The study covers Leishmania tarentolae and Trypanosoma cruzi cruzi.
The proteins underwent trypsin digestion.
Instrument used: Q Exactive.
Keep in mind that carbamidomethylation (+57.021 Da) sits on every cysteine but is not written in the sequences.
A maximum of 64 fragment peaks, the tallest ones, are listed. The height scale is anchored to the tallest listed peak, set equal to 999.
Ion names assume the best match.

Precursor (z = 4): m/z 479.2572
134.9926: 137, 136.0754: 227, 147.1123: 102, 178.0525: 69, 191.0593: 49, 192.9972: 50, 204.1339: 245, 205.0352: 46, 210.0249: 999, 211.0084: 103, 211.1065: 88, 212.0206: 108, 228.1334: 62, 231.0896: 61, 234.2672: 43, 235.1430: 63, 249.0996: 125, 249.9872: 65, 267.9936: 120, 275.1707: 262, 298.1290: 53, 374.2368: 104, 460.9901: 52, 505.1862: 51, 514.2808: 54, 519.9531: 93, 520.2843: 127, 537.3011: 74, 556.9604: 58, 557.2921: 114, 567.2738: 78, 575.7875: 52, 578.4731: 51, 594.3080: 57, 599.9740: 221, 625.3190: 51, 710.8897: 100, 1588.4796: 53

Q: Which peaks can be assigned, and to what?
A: 147.11 y1, 204.13 y2, 275.17 y3, 374.24 y4, 537.30 y5, 710.89 y12++, 519.95 y13+++, 228.13 b2, 211.11 b2-NH3, 136.08 immonium Y, 520.28 y13+++ iso1

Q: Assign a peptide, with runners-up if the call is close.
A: VQEHIERELDKYVAGK (99%)